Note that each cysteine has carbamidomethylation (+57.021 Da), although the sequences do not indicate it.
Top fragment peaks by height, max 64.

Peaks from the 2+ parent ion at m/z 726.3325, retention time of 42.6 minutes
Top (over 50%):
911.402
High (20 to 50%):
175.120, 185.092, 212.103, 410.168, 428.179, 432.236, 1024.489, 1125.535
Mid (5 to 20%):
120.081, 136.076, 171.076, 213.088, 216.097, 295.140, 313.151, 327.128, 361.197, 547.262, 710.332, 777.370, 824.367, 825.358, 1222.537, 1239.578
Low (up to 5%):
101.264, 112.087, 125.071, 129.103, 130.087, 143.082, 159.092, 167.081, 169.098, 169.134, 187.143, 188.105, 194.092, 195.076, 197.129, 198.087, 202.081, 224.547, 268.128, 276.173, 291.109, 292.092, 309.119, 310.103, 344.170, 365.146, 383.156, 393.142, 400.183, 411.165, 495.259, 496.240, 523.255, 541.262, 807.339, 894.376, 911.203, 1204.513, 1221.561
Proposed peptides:
#1 DPNTLSNYDAWR (0.99)
Mods: none | Chemical formula: C63H90N18O22 | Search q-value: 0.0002 | Source protein: Leukotriene A(4) hydrolase (SMACR_06601, A0A8S9A0U2) | Position in protein: 63-74 | Neutral mass: 1450.650 Da
Matched peaks:
Imm-R-NH3: 112.087
Imm-Y: 136.076
Imm-W: 159.092
y_1: 175.120
a_2: 185.092
internal NT-CO: 188.105
b_2-H2O: 195.076
internal NT-H2O: 198.087
internal SN: 202.081
internal PN: 212.103
b_2: 213.088
internal NT: 216.097
internal PNT-H2O: 295.140
b_3-H2O: 309.119
b_3-NH3: 310.103
internal PNT: 313.151
b_3: 327.128
y_2-NH3: 344.170
y_2: 361.197
internal SNY: 365.146
internal NYD: 393.142
a_4: 400.183
b_4-H2O: 410.168
b_4: 428.179
y_3: 432.236
b_5-H2O: 523.255
b_5: 541.262
y_4: 547.262
y_5: 710.332
y_6-NH3: 807.339
y_6: 824.367
y_7-NH3: 894.376
y_7: 911.402
y_8: 1024.489
y_9: 1125.535
y_10-H2O: 1221.561
y_10-NH3: 1222.537
y_10: 1239.578

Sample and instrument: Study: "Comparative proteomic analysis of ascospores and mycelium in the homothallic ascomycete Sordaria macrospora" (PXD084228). Species sampled: Sordaria macrospora. Recorded for this sample: genotype: wild type; medium: SWG medium. Proteins were subjected to digestion with trypsin. Instrument: Q Exactive HF; fragmentation: HCD.